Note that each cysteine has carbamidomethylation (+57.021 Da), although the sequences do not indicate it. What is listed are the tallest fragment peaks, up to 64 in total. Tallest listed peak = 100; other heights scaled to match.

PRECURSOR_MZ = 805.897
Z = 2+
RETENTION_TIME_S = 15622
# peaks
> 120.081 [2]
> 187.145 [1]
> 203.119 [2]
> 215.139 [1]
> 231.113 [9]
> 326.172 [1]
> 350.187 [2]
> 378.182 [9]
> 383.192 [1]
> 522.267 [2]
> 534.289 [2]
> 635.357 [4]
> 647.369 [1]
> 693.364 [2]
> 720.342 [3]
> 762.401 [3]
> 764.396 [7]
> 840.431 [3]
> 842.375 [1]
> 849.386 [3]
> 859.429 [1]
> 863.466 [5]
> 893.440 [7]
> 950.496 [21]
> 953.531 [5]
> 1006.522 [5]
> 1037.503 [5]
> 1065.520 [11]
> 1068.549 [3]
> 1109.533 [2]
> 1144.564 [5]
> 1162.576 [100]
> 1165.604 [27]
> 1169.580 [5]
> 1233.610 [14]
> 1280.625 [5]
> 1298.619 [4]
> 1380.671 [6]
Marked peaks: 522.267 is y4; 635.357 is y5 +L; 764.396 is y6 +E; 863.466 is y7 +V; 950.496 is y8 +S; 1065.520 is y9 +D; 1162.576 is y10 +P; 1233.610 is y11 +A; 1380.671 is y12 +F; 231.113 is b2 +[+26.0157]-FG; 378.182 is b3 +F; 1144.564 is y10-H2O; 203.119 is a2; 350.187 is a3; 120.081 is imm F
Interpretation: [+26.0157]-FGFAPDSVELFAER (prob. 0.85); alternatively anything else (prob. 0.15)
PTMs: an acetaldehyde adduct on the N-terminus; Backbone bonds with an ion: 9 of 13; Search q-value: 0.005; Residues whose order the peaks leave open: F1-G2, F11-R14

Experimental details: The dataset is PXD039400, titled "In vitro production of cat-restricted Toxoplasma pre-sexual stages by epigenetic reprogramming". Organisms in this study: Homo sapiens and Toxoplasma gondii RH. The sample: strain: RH AP2XII-1 mAID / AP2XI-2 mAID; material: infected human foreskin fibroblast cells; genotype: AP2XII-1 and AP2XI-2 conditional double knockdown (auxin-inducible degron); treatment: indole-3-acetic acid (AP2 depletion); time: 48 h; medium: DMEM with 10% fetal bovine serum. Cleavage enzyme: trypsin. Instrument used: Q Exactive HF.